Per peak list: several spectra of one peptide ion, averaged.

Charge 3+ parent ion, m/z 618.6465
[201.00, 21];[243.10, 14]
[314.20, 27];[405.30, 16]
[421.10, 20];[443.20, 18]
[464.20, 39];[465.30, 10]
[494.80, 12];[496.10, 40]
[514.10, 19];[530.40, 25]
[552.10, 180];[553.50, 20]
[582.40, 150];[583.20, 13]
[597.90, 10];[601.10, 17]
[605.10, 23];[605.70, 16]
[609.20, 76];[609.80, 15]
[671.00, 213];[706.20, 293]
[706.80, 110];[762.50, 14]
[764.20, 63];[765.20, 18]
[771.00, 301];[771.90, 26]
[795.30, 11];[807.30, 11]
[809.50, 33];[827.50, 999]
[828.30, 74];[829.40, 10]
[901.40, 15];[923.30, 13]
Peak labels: 764.20 y6 | 530.40 y9^2+ | 671.00 y12^2+ | 706.80 y13^2+ | 771.00 y14^2+ | 827.50 y15^2+ | 552.10 y15^3+ | 201.00 b2 | 314.20 b3 | 496.10 b5-H2O | 609.20 b6-H2O | 765.20 y6 isotope
Top candidate: TVLEALPAASHPM[Oxidation]DVMR
P(correct): 55%
Not ruled out: TVLEALPAASHPMDVM[Oxidation]R (45%)
These differ only in where the modification sits.
Species: Escherichia coli

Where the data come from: The analysed material came from Escherichia coli. The data were collected using CID fragmentation. Fragments were measured at unit resolution, so match them within 0.5 m/z.